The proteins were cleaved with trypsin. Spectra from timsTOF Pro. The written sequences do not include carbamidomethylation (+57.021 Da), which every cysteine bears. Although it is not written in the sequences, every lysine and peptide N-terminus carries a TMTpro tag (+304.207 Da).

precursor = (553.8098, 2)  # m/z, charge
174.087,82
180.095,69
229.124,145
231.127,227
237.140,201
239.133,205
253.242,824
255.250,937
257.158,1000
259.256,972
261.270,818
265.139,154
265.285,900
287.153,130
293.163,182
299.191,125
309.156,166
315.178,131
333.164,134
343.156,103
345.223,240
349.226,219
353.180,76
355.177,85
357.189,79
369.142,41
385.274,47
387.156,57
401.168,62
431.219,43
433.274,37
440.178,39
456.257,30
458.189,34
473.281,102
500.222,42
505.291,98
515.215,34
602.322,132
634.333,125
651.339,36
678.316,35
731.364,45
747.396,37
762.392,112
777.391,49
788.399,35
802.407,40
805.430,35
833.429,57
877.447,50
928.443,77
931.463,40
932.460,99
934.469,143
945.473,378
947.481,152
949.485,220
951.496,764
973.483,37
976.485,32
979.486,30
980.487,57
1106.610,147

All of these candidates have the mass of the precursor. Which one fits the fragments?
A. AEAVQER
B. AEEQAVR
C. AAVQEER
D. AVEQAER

B; AEEQAVR.

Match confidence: 0.98
Peak labels: y2-NH3+ at 257.158; y3+ at 345.223; y4-NH3+ at 456.257; y4+ at 473.281; b2+ at 505.291; y5+ at 602.322; b3+ at 634.333; y6+ at 731.364; b4+ at 762.392; a5+ at 805.430; b5+ at 833.429; precursor+ at 1106.610